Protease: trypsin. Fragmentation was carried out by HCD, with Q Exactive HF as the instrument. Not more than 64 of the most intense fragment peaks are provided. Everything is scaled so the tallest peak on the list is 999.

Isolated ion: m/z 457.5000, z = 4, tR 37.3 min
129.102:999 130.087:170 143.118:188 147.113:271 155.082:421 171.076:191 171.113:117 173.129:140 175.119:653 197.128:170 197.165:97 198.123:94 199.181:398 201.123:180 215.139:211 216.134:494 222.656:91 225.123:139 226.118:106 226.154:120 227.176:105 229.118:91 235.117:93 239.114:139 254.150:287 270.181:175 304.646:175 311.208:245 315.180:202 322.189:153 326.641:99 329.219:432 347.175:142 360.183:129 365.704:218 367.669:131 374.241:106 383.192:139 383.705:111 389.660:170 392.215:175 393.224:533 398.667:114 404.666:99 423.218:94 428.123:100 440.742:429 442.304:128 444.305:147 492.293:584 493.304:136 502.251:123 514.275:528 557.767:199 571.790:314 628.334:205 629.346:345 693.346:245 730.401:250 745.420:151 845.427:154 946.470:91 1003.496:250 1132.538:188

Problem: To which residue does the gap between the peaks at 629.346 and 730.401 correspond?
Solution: A gap of 101.055 fits threonine (T), residue mass 101.048.

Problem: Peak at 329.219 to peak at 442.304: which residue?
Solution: The spacing of 113.085 matches leucine or isoleucine (L/I), whose residue mass is 113.084.

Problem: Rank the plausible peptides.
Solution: ISKIPGVEGTDTHVAFR [99%]

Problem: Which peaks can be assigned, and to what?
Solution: 173.129 a2, 175.119 y1, 201.123 b2, 254.150 PGV internal, 270.181 b5++, 311.208 b3-H2O, 315.180 y5++, 322.189 y2, 329.219 b3, 365.704 y6++, 383.192 PGVE internal, 393.224 y3, 423.218 y7++, 442.304 b4, 492.293 y4, 502.251 y9++, 557.767 y10-H2O++, 629.346 y5, 693.346 y13++, 730.401 y6, 845.427 y7, 946.470 y8, 1003.496 y9, 1132.538 y10

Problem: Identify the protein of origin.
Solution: Lrp/AsnC ligand binding domain-containing protein (OGH68_09390, A0ABY6I7F6), residues 60 to 76.